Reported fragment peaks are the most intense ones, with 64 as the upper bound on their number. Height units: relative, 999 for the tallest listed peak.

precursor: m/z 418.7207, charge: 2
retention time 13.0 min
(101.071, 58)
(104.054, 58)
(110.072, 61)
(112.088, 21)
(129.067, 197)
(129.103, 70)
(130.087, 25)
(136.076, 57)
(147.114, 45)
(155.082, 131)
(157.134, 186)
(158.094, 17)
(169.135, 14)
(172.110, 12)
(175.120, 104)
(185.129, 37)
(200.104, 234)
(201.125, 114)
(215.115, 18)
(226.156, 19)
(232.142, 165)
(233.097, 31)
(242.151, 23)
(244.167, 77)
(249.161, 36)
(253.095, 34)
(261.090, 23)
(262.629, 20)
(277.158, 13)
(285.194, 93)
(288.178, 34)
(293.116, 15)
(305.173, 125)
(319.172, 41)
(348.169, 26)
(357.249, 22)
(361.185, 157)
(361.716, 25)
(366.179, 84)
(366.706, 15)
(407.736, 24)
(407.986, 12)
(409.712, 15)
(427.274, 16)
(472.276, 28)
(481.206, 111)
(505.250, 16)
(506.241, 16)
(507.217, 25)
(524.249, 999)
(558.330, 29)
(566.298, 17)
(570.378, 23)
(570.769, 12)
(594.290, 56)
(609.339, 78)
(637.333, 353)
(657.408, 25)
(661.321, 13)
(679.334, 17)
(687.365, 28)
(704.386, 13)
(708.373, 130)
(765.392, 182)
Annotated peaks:
175.120	y1 +R
232.142	y2 +G
361.185	y3 +E
524.249	y4 +Y
262.629	y4^2
637.333	y5 +I
319.172	y5^2
708.373	y6 +A
765.392	y7 +G
129.067	b2 +AG
200.104	b3 +A
158.094	y1-NH3
215.115	y2-NH3
506.241	y4-H2O
507.217	y4-NH3
101.071	a2
172.110	a3
409.712	parent-H2O^2
157.134	internal AI-CO
185.129	internal AI
242.151	internal GAI
249.161	internal IY-CO
277.158	internal IY
293.116	internal YE
112.088	imm(R-NH3)
136.076	imm(Y)
Possible identities: {"AGAIYEGR": 0.99}
Matched intensity: 66%; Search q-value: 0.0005; Source protein: Argininosuccinate synthase (argG, A0A4P6HL81); Residues whose order the peaks leave open: none
Likely also present: DIHDIPK (2+), giving y1 147.114, y2 244.167, y3 357.249, b3 366.179, y4 472.276, b4 481.206, b5 594.290, y5 609.339

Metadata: Sample details: material: cells; genotype: wild type; treatment: electron donor: methanol; dose: 20 mM; medium: sulfate basal medium with cobalt and vitamin B12; time: mid-exponential phase. The peptides come from proteins digested with trypsin. Instrument used: Orbitrap Exploris 480. Fragmentation used: HCD.